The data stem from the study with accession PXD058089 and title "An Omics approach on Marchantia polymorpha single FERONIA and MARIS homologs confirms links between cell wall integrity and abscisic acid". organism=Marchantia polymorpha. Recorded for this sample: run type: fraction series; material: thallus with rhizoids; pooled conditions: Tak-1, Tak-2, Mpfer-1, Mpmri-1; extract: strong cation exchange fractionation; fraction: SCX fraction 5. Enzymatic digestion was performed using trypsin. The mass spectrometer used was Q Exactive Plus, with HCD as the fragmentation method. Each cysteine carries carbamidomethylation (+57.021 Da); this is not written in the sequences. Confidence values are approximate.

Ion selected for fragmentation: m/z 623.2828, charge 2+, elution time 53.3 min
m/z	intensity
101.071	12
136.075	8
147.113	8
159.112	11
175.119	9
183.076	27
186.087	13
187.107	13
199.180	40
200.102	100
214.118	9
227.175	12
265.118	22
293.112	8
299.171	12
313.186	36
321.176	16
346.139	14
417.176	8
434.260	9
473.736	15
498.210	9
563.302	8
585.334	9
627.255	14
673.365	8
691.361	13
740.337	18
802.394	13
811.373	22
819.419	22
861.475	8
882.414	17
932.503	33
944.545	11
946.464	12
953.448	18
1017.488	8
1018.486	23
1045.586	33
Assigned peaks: a2 at 265.118, y6 at 811.373, y5 at 740.337, y8 at 953.448, y7 at 882.414, b3-18 at 346.139, y4 at 627.255, int(AAA) at 214.118, y1 at 175.119, y3 at 498.210, b4-18 at 417.176, immonium Y at 136.075, b2 at 293.112
Assignment: EYAAALEYCR
P(correct): 0.99
Modifications: only the fixed ones
Formula: C54H80N14O18S
Mass error: +1.2 ppm
Explained intensity: 25%
Cleavages seen: 7 of 9
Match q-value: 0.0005
Observed mass: 1244.551 Da
Stretches of unproven order: E1-Y2, Y8-C9
Apparently also in the isolation window: AQLLQQELSSK (2+, m/z 622.85): y1 at 147.113, b2 at 200.102, b3 at 313.186, y3 at 321.176, y4 at 434.260, y5 at 563.302, y6 at 691.361, y7 at 819.419, y8 at 932.503, y9 at 1045.586